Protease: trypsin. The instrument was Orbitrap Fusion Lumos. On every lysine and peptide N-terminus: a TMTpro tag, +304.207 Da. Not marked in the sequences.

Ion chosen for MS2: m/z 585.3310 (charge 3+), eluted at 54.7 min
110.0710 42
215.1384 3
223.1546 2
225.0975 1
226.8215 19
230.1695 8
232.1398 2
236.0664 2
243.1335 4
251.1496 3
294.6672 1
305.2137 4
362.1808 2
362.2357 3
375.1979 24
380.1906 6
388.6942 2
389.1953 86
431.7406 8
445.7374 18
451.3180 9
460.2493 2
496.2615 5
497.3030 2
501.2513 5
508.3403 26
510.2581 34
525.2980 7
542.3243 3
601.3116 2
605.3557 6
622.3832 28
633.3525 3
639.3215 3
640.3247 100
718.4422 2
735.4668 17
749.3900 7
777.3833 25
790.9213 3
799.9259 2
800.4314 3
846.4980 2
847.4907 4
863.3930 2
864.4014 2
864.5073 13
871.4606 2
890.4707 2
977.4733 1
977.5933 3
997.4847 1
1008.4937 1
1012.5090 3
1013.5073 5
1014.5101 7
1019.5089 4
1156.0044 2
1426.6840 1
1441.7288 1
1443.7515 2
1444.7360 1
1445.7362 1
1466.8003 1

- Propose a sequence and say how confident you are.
  GYDHLELNGK
Estimated confidence: confident

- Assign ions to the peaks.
  451.3180 is y(1) | 508.3403 is y(2) | 622.3832 is y(3) | 735.4668 is y(4) | 864.5073 is y(5) | 977.5933 is y(6) | 362.2357 is b(1) | 525.2980 is b(2) | 640.3247 is b(3) | 777.3833 is b(4) | 389.1953 is b(4)++ | 890.4707 is b(5) | 445.7374 is b(5)++ | 1019.5089 is b(6) | 510.2581 is b(6)++ | 605.3557 is y(3)-NH3 | 718.4422 is y(4)-NH3 | 846.4980 is y(5)-H2O | 847.4907 is y(5)-NH3 | 380.1906 is b(4)-H2O++ | 501.2513 is b(6)-H2O++ | 497.3030 is a(2) | 749.3900 is a(4) | 215.1384 is internal LE-CO | 223.1546 is internal HL-CO | 243.1335 is internal LE | 251.1496 is internal HL | 110.0710 is H immonium | 305.2137 is whole tag

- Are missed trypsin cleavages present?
  Missed sites: 0.

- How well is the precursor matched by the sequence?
  m/z (calc) = 585.3291; error = +3.2 ppm.

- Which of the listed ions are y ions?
  y1, y2, y3, y4, y5 and y6.

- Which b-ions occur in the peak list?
  b1, b2, b3, b4, b5 and b6.